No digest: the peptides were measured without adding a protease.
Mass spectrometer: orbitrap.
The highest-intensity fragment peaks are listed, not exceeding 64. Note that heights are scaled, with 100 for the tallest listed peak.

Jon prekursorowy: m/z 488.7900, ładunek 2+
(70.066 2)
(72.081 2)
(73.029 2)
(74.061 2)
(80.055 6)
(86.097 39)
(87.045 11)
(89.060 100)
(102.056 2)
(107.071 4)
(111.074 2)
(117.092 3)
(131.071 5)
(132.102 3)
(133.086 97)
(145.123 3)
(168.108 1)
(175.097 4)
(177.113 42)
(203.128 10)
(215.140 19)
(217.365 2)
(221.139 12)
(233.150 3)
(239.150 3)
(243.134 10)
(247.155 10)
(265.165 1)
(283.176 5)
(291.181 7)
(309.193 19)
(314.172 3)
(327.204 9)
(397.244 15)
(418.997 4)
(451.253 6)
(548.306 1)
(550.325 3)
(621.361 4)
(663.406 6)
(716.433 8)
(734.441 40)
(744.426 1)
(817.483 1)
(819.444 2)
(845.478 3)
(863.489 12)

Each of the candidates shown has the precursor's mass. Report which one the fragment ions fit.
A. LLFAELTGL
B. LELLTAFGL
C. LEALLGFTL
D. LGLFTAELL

Option: C; peptide: LEALLGFTL. Match counts for b and y ions: 3 for A, 6 for B, 10 for C and 3 for D.

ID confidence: 95%
Peak identities:
74.061 Imm-T
86.097 Imm-L/I
102.056 Imm-E
132.102 y1
215.140 a2
233.150 y2
243.134 b2
314.172 b3
550.325 y5
663.406 y6
716.433 y7-H2O
734.441 y7
744.426 b7
817.483 a8
845.478 b8
863.489 y8